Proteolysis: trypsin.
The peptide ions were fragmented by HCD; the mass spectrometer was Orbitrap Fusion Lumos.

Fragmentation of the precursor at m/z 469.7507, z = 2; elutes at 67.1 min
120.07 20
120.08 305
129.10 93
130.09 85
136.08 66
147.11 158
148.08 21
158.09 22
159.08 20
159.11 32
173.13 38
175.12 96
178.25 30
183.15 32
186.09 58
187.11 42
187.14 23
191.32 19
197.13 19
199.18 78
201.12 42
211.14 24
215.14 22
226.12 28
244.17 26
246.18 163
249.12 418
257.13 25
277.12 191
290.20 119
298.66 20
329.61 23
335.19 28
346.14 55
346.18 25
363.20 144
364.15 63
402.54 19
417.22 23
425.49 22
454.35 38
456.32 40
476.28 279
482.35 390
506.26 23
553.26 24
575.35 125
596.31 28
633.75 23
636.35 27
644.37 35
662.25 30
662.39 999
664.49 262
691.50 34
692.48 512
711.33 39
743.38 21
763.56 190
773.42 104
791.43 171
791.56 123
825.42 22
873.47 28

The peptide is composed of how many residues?
The peptide is 8 residues long.

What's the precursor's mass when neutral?
From (m/z − 1.00728) × 2 we get 937.487 Da.

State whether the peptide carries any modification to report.
No, none.

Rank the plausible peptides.
#1 FESVLSTR	0.99

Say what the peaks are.
175.12 = y1; 363.20 = y3; 476.28 = y4; 575.35 = y5; 662.39 = y6; 791.43 = y7; 277.12 = b2; 364.15 = b3; 158.09 = y1-NH3; 644.37 = y6-H2O; 773.42 = y7-H2O; 346.14 = b3-H2O; 249.12 = a2; 159.11 = SV-CO internal; 173.13 = LS-CO internal; 187.11 = SV internal; 201.12 = LS internal; 120.08 = Imm-F

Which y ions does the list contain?
y1, y3, y4, y5, y6 and y7.

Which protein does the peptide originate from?
Adenylosuccinate lyase (adsl-1, Q21774), residues 7 to 14.